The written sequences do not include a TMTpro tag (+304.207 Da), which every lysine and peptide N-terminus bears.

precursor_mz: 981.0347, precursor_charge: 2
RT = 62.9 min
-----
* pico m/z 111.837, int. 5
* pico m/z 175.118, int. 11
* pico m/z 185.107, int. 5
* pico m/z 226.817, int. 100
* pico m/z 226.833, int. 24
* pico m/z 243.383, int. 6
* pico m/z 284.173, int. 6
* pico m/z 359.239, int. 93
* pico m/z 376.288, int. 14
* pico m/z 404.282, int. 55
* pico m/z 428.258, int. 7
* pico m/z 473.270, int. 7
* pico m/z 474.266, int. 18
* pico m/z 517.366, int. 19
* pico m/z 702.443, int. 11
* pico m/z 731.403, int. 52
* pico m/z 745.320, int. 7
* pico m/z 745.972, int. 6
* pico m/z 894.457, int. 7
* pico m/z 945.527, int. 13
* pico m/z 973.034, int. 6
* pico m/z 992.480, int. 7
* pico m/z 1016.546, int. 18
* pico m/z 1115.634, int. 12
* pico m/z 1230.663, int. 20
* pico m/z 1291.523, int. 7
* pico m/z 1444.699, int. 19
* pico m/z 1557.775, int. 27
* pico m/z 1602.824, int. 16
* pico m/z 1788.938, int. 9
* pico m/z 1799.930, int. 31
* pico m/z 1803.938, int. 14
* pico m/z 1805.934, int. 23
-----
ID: VIGQNEAVDAVSN(+0.98)AIR (0.99)
Theoretical neutral mass: 1960.0550 Da
Error: -0.1 ppm
Share of listed intensity explained: 56%
Bonds covered: 9 of 15
Observed mass: 1960.055 Da
Stretches of unproven order: G3-Q4, N5-E6, A7-V8, A10-S12, A14-I15
Peak annotations: 359.239 y3; 404.282 b1; 731.403 y7; 1557.775 y15; 1230.663 b9; 1444.699 y14; 517.366 b2; 474.266 y4; 1602.824 b13; 376.288 a1; 945.527 b6; 1115.634 b8; 702.443 b4; 175.118 y1

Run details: Protease for the digest: trypsin. Acquisition was done on Orbitrap Fusion Lumos.